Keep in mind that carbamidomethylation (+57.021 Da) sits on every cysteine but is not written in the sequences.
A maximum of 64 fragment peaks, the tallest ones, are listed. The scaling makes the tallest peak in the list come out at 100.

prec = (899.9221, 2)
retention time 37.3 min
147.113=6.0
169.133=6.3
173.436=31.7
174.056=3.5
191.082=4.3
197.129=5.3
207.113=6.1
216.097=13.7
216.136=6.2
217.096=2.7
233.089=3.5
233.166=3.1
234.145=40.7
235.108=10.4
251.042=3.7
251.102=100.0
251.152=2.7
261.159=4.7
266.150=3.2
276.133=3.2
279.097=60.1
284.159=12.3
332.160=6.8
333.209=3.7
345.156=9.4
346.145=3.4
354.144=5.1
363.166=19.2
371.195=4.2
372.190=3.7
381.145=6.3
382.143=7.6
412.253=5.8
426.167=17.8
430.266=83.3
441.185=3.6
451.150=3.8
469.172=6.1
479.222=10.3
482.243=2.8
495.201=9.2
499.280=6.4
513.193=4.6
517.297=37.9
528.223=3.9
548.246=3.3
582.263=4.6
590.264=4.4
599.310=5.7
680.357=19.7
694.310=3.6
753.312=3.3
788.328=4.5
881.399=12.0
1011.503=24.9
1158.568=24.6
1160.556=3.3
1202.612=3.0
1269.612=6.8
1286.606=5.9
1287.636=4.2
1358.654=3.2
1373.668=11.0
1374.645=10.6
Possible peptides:
1) DYFSQFIW[+31.9898]YSPVSK (highly likely, 90%)
Modifications: dioxidation on W8
Chemical formula: C87H115N17O25
Monoisotopic mass: 1797.8250 Da
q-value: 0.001
From protein: YARHG domain-containing protein (HMPREF0397_1238, D5RDF3)
Protein positions: 358-371
Protein's organism: Fusobacterium nucleatum
Neutral mass: 1797.830 Da
Stretches of unproven order: D1-Y2, I7-W8
Fragment assignments:
- 147.113: y1
- 169.133: int(PV-CO)
- 197.129: int(PV)
- 207.113: int(FS-CO)
- 216.097: int(SQ)
- 216.136: y2-H2O
- 217.096: int(FS-H2O)
- 233.166: int(FI-CO)
- 234.145: y2
- 235.108: int(FS)
- 251.102: a2
- 261.159: int(FI)
- 266.150: int(SPV-H2O)
- 276.133: int(QF)
- 279.097: b2
- 284.159: int(SPV)
- 332.160: int(IW[+31.9898])
- 333.209: y3
- 345.156: int(FSQ-H2O)
- 363.166: int(FSQ)
- 412.253: y4-H2O
- 426.167: b3
- 430.266: y4
- 469.172: int(W[+31.9898]YS)
- 499.280: y5-H2O
- 513.193: b4
- 517.297: y5
- 680.357: y6
- 788.328: b6
- 881.399: y7-NH3
- 1011.503: y8
- 1158.568: y9
- 1269.612: y10-NH3
- 1373.668: y11

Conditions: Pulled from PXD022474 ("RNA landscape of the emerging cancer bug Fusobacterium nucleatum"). The biological source of the sample is Fusobacterium nucleatum subsp. nucleatum ATCC 23726. Conditions of this sample: strain: ATCC 23726. Proteins were digested with trypsin. Fragment spectra were generated by HCD and measured on Orbitrap Fusion.